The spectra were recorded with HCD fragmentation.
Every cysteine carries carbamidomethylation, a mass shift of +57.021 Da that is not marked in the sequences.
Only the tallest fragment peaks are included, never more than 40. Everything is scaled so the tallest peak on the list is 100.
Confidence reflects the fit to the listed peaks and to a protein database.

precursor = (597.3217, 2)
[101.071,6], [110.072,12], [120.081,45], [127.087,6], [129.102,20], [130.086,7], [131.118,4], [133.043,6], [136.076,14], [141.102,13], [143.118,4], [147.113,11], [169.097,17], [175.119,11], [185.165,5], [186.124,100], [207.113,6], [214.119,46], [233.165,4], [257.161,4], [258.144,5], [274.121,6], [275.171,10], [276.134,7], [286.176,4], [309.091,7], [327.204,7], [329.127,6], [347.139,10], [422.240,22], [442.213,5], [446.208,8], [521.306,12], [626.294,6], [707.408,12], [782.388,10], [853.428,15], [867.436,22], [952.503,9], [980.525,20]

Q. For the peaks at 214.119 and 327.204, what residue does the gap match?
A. The separation is 113.085, consistent with leucine or isoleucine (L/I) at residue mass 113.084.

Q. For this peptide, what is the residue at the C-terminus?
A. K, that is, lysine.

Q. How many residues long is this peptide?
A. Length: 10 residues.

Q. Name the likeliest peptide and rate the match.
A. NVICSVVFQK
Confidence: very high, 99%

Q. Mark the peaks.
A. a_2 = 186.124; b_2 = 214.119; Imm-F = 120.081; y_3 = 422.240; y_7 = 867.436; y_8 = 980.525; y_1-H2O = 129.102; y_6 = 707.408; y_4 = 521.306; y_1 = 147.113; y_2 = 275.171; int(CSV) = 347.139; int(CSVV) = 446.208; int(FQ) = 276.134; y_1-NH3 = 130.086; b_3 = 327.204; Imm-Q = 101.071; int(IC) = 274.121; int(CSV-H2O) = 329.127; Imm-C(cam) = 133.043; y_2-NH3 = 258.144; int(SVV) = 286.176; y_2-H2O = 257.161